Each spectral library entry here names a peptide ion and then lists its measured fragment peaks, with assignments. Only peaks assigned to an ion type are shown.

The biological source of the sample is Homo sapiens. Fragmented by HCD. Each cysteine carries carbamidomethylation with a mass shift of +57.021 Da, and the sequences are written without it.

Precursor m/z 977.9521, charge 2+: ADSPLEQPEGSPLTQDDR
175.119 4 y1
183.149 4 int PL-CO
211.144 8 int PL
258.108 2 int EQ
290.146 11 y2
298.175 2 int SPL
340.187 10 int PLE
353.148 3 b4-H2O
371.154 2 b4
405.170 3 y3
456.245 2 a5
468.246 10 int PLEQ
484.241 4 b5
595.271 4 b6-H2O
613.282 8 b6
634.280 7 y5
662.815 2 y12-H2O++
723.326 4 b7-H2O
741.339 9 b7
841.400 3 y15++
844.421 16 y7
931.455 3 y8
988.464 13 y9
1117.514 4 y10
1196.566 4 y11-H2O
1214.563 100 y11
1325.596 11 y12-NH3
1342.624 15 y12
1471.677 8 y13
Estimated probability: 0.99

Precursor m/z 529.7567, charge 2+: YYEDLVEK
129.102 15 y1-H2O
136.076 83 Y immonium
147.113 5 y1
258.146 5 y2-H2O
276.156 7 y2
299.140 100 a2
327.135 18 b2
375.226 4 y3
603.339 5 y5
732.379 62 y6
895.445 26 y7
Estimated probability: 0.99